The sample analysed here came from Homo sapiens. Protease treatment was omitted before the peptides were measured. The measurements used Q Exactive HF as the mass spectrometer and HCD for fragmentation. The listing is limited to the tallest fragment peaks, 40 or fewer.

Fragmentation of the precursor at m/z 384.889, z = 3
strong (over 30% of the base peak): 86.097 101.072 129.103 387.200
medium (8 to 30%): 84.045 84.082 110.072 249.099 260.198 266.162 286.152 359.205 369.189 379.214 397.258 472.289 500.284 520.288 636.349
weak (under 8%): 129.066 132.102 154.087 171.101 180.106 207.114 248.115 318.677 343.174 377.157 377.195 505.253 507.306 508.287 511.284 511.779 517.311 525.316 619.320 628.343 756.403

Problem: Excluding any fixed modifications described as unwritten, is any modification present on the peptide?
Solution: No, none.

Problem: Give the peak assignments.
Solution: 132.102 (y1), 260.198 (y2), 397.258 (y3), 525.316 (y4), 286.152 (b2), 387.200 (b3), 500.284 (b4), 628.343 (b5), 756.403 (b6), 511.284 (b8^2), 507.306 (y4-18), 508.287 (y4-17), 636.349 (y5-17), 318.677 (y5-17^2), 369.189 (b3-18), 359.205 (a3), 472.289 (a4), 379.214 (precursor-17^3), 266.162 (int HK), 84.045 (E-18 immonium), 84.082 (K-17 immonium), 86.097 (L/I immonium), 101.072 (Q immonium), 110.072 (H immonium)

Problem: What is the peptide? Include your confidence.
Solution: RETLQQHKL
Reliability: 99%

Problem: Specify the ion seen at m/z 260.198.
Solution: m/z 260.198, ion y2, the last 2 residues (KL), charge 1+.

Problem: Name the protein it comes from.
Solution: Endoplasmin (HSP90B1, P14625), residues 448 to 456.

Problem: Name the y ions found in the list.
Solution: y1, y2, y3 and y4.